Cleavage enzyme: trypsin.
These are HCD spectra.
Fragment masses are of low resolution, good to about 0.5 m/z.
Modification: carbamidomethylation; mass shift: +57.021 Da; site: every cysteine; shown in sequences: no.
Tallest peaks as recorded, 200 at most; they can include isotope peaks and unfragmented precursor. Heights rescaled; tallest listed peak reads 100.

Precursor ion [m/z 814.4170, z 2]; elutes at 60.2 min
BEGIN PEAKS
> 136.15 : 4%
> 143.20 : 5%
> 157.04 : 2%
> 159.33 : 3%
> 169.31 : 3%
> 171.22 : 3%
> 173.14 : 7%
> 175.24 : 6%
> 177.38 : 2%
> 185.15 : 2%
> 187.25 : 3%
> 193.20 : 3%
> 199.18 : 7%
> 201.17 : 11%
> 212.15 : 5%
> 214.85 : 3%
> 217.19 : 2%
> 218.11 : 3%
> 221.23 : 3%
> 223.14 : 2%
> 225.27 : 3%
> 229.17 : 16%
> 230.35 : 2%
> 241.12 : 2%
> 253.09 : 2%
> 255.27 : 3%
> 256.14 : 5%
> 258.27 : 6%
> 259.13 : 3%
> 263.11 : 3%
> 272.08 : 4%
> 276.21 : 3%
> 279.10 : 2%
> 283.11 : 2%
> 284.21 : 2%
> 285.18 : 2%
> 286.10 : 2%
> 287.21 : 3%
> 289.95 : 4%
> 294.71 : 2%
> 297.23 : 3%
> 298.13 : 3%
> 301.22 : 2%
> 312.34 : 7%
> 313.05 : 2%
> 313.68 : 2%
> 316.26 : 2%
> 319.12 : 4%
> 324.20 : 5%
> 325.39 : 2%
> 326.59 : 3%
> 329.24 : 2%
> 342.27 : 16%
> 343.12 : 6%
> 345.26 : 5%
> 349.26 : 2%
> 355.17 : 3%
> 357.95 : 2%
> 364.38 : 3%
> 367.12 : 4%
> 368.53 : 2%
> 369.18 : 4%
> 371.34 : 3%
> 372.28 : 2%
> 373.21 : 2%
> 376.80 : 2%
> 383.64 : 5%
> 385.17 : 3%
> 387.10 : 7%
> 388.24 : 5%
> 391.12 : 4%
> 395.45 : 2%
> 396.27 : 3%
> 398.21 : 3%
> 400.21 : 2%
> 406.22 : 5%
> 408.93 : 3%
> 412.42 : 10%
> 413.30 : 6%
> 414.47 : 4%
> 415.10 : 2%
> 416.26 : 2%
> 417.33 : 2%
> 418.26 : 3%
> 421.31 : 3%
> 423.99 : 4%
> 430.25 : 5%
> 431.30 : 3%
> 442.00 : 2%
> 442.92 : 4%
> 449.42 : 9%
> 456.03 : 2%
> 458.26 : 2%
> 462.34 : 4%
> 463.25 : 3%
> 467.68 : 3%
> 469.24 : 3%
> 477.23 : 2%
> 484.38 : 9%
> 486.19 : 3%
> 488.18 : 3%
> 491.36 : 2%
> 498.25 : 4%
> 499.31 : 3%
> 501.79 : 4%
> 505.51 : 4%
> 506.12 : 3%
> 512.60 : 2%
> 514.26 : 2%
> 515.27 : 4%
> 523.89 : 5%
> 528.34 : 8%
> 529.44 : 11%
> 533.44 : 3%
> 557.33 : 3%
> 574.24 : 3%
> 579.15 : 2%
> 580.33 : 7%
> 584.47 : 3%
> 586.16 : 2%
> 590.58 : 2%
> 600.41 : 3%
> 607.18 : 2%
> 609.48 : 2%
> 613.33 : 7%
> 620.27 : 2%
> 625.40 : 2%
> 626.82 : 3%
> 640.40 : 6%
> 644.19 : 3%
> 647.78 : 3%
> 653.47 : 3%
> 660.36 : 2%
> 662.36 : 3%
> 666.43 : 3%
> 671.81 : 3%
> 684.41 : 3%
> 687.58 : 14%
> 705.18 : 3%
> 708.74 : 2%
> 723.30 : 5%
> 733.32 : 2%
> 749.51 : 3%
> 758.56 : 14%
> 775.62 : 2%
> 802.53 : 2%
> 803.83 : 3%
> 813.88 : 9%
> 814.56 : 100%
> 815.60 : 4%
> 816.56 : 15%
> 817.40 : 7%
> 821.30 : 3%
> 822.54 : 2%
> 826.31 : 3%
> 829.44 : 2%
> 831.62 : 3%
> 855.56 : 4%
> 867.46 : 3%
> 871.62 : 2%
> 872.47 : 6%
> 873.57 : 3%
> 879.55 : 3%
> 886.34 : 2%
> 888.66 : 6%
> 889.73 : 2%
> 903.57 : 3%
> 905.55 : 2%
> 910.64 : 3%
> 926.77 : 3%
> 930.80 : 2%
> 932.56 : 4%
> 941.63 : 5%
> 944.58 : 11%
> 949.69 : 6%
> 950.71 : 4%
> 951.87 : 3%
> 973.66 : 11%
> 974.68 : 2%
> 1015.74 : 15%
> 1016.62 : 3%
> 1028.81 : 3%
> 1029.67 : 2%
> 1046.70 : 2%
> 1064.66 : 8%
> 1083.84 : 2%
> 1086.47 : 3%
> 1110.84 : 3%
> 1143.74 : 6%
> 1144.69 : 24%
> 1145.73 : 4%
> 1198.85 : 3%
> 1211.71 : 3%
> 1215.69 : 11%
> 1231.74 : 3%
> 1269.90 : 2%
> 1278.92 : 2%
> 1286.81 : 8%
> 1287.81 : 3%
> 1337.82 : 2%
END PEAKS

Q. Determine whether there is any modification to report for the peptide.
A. Modifications to report: none.

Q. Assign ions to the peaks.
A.
y1: 175.24
a2: 201.17
b2: 229.17
y2-18: 258.27
y2: 276.21
b3: 342.27
b4: 413.30
y4: 462.34
b5: 484.38
y5: 590.58
b6: 613.33
b7-18: 666.43
b7: 684.41
y6: 687.58
y7: 816.56
y7 iso1: 817.40
b9: 941.63
y8: 944.58
y9: 1015.74
y9 iso1: 1016.62
y10: 1144.69
y10 iso1: 1145.73
y11: 1215.69
y12: 1286.81
y12 iso1: 1287.81

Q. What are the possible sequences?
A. DILAAEAQEPQSVTR 0.99

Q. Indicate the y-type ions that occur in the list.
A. y1, y2, y4, y5, y6, y7, y8, y9, y10, y11 and y12.

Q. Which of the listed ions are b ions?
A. b2, b3, b4, b5, b6, b7 and b9.

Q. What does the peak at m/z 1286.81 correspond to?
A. The peak at m/z 1286.81 is assigned to y12, which represents the last 12 residues (AAEAQEPQSVTR), charge 1+.

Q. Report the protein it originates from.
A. Small ribosomal subunit protein bS1 (DR_1983, Q9RSY6), residues 107 to 121.